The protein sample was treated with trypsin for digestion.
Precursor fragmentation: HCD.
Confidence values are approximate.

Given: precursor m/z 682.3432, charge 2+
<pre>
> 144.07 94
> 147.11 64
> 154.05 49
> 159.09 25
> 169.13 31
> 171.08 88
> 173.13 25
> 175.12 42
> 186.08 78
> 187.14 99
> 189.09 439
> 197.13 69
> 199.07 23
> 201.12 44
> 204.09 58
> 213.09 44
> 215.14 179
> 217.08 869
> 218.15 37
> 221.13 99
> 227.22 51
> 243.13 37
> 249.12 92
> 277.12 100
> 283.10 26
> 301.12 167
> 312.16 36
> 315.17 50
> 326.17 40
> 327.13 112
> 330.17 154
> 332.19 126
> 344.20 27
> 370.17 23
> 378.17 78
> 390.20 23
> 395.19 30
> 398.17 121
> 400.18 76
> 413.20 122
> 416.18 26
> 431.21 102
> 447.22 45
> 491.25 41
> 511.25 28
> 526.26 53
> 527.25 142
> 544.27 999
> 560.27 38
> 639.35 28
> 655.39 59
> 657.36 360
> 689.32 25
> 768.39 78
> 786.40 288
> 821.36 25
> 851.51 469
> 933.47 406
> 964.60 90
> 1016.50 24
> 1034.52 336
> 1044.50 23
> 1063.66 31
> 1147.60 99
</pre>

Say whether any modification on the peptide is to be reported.
No, none.

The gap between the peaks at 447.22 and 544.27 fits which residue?
Measured gap 97.05 versus residue mass 97.05: a match to proline (P).

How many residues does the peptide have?
It contains 12 residues.

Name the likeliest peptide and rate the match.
{"SELTFELPDNAK": "99%"}

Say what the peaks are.
y1: 147.11
int(LT-CO): 187.14
a2: 189.09
int(LT-H2O): 197.13
b2-H2O: 199.07
y2-NH3: 201.12
int(PD): 213.09
int(LT): 215.14
b2: 217.08
y2: 218.15
int(TF-CO): 221.13
int(EL): 243.13
int(TF): 249.12
int(FE): 277.12
int(DNA): 301.12
b3-H2O: 312.16
y3-NH3: 315.17
int(LPD): 326.17
int(PDN): 327.13
b3: 330.17
y3: 332.19
int(TFE): 378.17
int(FEL): 390.20
int(PDNA): 398.17
b4-H2O: 413.20
b4: 431.21
y4: 447.22
int(ELTF): 491.25
y5-H2O: 526.26
y5-NH3: 527.25
y5: 544.27
b5-H2O: 560.27
y6-H2O: 639.35
y6: 657.36
b6-H2O: 689.32
y7-H2O: 768.39
y7: 786.40
y8: 933.47
y9-H2O: 1016.50
y9: 1034.52
y10: 1147.60

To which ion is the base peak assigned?
Ion y5 is the peak at m/z 544.27: the last 5 residues (PDNAK), charge 1+.

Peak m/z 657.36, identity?
You are looking at y6 at m/z 657.36, which corresponds to the last 6 residues (LPDNAK), charge 1+.

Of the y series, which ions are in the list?
y1, y2, y3, y4, y5, y6, y7, y8, y9 and y10.

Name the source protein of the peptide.
Transmembrane emp24 domain-containing protein 7 (tmed7, F1RAM9), residues 27 to 38.